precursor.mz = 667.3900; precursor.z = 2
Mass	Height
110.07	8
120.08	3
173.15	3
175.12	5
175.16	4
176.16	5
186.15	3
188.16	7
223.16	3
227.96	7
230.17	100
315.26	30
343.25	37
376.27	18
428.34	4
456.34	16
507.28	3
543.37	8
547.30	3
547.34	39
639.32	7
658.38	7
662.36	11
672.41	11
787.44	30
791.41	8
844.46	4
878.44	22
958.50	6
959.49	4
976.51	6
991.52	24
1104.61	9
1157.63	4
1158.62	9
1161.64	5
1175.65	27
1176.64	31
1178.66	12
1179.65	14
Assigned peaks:
* 230.17 = cleaved tag
* 315.26 = a1
* 343.25 = b1
* 376.27 = y1
* 428.34 = a2
* 456.34 = b2
* 543.37 = b3
* 547.34 = y3
* 658.38 = prec-H2O^2+
* 662.36 = y4
* 672.41 = b4
* 787.44 = b5
* 791.41 = y5
* 844.46 = b6
* 878.44 = y6
* 958.50 = b7
* 991.52 = y7
Leading candidate: (tmt)-LLSEDGNK(tmt) [99%]
Calculated monoisotopic mass: 1332.7655 Da
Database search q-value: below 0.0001
Protein: 26S proteasome non-ATPase regulatory subunit 2 (Rpn1, Q9VW54)
Residues: 386-393
Species: Drosophila melanogaster
Neutral mass: 1332.765 Da
Residues whose order the peaks leave open: none

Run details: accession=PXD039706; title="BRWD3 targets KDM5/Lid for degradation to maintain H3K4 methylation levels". The sample was obtained from Drosophila melanogaster. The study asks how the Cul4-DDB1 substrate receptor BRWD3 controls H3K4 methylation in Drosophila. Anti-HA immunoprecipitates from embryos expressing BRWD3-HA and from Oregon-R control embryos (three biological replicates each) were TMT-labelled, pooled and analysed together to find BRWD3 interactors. The protein sample was treated with trypsin for digestion. Mass spectrometer Orbitrap Fusion, fragmentation HCD.